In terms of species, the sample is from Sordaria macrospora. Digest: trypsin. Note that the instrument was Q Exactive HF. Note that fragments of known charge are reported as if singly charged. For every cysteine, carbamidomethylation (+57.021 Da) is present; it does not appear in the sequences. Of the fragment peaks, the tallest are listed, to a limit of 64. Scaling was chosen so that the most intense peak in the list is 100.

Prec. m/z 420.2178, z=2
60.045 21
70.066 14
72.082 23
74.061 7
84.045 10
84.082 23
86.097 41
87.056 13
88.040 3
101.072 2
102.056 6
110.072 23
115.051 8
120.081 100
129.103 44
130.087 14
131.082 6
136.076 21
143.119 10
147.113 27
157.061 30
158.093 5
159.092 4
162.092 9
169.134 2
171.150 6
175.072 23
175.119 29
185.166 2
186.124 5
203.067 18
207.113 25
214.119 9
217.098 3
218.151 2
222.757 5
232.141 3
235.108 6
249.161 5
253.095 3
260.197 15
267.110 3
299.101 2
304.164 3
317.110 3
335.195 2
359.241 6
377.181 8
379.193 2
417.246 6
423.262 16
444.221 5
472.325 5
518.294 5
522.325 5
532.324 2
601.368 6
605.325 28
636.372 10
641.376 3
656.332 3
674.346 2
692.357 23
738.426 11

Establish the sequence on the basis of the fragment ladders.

Precursor record: m/z 420.2178 | charge 2+ | neutral mass 838.421 Da.

y ions: C-terminus first, starting mass water plus a proton (19.018):
y1 175.119: +156.101 = R
y2 304.164: +129.045 = E
y3 417.246: +113.082 = L/I
y4 518.294: +101.048 = T
y5 605.325: +87.031 = S
y6 692.357: +87.032 = S
Gap between the last y ion and the whole peptide (MH+): 147.07 = F

The peptide in the match is FSSTLER, at 838.418 Da by calculation. The steps do not tell L from I, so the letters chosen there are not shown by the ladders.

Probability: 0.99
Fragment assignments:
175.119	y1
304.164	y2
417.246	y3
518.294	y4
605.325	y5
692.357	y6
235.108	b2
158.093	y1-NH3
674.346	y6-H2O
217.098	b2-H2O
207.113	a2
60.045	immonium S
74.061	immonium T
84.045	immonium E-H2O
86.097	immonium L/I
102.056	immonium E
120.081	immonium F